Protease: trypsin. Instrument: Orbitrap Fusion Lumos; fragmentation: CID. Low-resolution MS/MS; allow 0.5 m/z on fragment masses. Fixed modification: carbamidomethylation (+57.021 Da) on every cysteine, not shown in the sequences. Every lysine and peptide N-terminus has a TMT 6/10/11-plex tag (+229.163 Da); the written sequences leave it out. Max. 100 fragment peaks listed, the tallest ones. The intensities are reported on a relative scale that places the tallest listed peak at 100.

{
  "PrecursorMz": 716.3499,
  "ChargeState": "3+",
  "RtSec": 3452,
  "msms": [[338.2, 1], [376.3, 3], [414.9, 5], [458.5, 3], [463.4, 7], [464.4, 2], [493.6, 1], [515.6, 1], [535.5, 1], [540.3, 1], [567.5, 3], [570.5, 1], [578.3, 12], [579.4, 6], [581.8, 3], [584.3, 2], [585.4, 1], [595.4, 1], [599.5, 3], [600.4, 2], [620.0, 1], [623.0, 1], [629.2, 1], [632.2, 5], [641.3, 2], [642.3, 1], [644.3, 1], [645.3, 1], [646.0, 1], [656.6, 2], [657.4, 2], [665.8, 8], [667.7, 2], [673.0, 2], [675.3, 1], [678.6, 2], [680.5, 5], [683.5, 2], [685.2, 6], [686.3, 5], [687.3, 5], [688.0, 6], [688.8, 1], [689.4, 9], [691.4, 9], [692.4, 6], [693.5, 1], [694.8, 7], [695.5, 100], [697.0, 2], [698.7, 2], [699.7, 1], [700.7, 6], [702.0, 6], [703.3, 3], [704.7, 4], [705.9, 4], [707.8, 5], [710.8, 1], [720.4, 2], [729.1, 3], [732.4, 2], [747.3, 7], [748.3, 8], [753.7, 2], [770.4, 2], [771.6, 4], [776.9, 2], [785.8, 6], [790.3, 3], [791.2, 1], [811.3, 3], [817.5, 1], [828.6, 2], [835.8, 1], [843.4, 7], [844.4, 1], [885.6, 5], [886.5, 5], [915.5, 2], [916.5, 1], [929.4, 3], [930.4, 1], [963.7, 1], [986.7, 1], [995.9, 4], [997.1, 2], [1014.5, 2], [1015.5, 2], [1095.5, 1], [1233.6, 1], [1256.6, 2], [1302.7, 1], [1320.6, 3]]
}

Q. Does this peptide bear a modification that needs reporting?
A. Yes, specifically oxidation on M7.

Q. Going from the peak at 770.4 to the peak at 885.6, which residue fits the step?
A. Gap 115.2: aspartate (D), residue mass 115.0.

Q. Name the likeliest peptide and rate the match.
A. TFYEDEM(ox)ASHLDSK, probability 99%

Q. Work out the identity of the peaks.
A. {"y1": 376.3, "y2": 463.4, "y2 isotope": 464.4, "y8^2+": 567.5, "y3": 578.3, "y3 isotope": 579.4, "y10^2+": 689.4, "y4": 691.4, "b10^2+": 729.1, "b4": 770.4, "b5": 885.6, "y6": 915.5, "y6 isotope": 916.5}